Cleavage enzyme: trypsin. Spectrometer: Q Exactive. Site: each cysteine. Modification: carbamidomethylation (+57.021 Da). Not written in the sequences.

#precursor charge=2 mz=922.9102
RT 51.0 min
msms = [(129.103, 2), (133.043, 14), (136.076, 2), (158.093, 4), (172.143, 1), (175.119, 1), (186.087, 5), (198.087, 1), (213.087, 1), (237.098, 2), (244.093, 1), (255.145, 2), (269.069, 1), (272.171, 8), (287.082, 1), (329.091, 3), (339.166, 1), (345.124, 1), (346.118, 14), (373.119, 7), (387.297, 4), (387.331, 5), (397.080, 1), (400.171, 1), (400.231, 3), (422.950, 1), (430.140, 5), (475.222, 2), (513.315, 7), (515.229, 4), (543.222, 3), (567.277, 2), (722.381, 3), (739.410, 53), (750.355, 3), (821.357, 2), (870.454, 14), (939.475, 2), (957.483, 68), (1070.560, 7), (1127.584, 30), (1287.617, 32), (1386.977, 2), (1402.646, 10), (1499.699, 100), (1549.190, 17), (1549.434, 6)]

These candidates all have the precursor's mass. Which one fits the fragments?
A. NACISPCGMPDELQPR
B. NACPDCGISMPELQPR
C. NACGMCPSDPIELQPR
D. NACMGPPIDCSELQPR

B. The counts of b and y ions that match are 8 for A, 15 for B, 8 for C and 8 for D.

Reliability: 99%
What each peak is: 133.043 -> immonium C(cam) | 158.093 -> a2 | 175.119 -> y1 | 186.087 -> b2 | 213.087 -> int. PD | 255.145 -> y2-NH3 | 272.171 -> y2 | 329.091 -> b3-NH3 | 346.118 -> b3 | 373.119 -> int. CPD | 400.231 -> y3 | 430.140 -> int. PDCG | 513.315 -> y4 | 543.222 -> int. PDCGI | 722.381 -> y6-NH3 | 739.410 -> y6 | 750.355 -> y13++ | 821.357 -> y14-H2O++ | 870.454 -> y7 | 939.475 -> y8-H2O | 957.483 -> y8 | 1070.560 -> y9 | 1127.584 -> y10 | 1287.617 -> y11 | 1402.646 -> y12 | 1499.699 -> y13